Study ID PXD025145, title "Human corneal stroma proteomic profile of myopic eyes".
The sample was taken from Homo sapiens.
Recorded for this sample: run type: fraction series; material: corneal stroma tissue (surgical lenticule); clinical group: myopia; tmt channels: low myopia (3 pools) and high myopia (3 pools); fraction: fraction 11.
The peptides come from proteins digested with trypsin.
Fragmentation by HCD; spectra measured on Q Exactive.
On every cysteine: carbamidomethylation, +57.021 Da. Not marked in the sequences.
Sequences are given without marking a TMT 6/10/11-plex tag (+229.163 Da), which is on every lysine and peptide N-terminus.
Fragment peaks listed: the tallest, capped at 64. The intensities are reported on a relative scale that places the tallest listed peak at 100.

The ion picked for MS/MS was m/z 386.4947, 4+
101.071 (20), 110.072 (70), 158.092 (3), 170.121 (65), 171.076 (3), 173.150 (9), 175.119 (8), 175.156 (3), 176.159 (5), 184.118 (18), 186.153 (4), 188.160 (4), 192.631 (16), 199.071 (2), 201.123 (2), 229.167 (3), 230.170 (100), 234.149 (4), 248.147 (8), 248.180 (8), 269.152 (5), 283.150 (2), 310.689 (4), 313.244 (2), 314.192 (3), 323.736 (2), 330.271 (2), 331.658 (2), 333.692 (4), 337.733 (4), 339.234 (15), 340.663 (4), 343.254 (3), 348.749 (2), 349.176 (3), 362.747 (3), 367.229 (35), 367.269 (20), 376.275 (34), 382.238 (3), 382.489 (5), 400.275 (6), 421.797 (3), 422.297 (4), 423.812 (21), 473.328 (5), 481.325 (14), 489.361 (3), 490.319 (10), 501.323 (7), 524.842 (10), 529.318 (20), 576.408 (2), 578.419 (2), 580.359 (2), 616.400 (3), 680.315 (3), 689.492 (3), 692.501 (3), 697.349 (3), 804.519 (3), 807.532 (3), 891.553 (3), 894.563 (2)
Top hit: HQSDLKK
Confidence in the match: high
Elemental formula: C60[13C]12H122N15[15N]3O18 | Precursor mass error: -0.1 ppm | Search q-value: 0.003 | From protein: Hematopoietic progenitor cell antigen CD34 (CD34, P28906) | Organism: Homo sapiens | Precursor neutral mass: 1541.950 Da | Order not shown by the fragments: none
Annotation:
101.071 20 Imm-Q
110.072 70 Imm-H
158.092 3 n/a
170.121 65 n/a
171.076 3 n/a
173.150 9 n/a
175.119 8 n/a
175.156 3 n/a
176.159 5 n/a
184.118 18 b1 2+
186.153 4 n/a
188.160 4 n/a
192.631 16 n/a
199.071 2 n/a
201.123 2 n/a
229.167 3 n/a
230.170 100 whole tag
234.149 4 n/a
248.147 8 b2 2+
248.180 8 n/a
269.152 5 n/a
283.150 2 b3-NH3 2+
310.689 4 n/a
313.244 2 n/a
314.192 3 n/a
323.736 2 n/a
330.271 2 n/a
331.658 2 n/a
333.692 4 n/a
337.733 4 n/a
339.234 15 a1
340.663 4 b4-NH3 2+
343.254 3 n/a
348.749 2 n/a
349.176 3 b4 2+
362.747 3 n/a
367.229 35 b1
367.269 20 y2 2+
376.275 34 y1
382.238 3 precursor-NH3 4+
382.489 5 n/a
400.275 6 n/a
421.797 3 n/a
422.297 4 n/a
423.812 21 y3 2+
473.328 5 n/a
481.325 14 y4 2+
489.361 3 n/a
490.319 10 n/a
501.323 7 n/a
524.842 10 y5 2+
529.318 20 n/a
576.408 2 n/a
578.419 2 n/a
580.359 2 y6-NH3 2+
616.400 3 n/a
680.315 3 b4-NH3
689.492 3 n/a
692.501 3 n/a
697.349 3 b4
804.519 3 n/a
807.532 3 n/a
891.553 3 n/a
894.563 2 n/a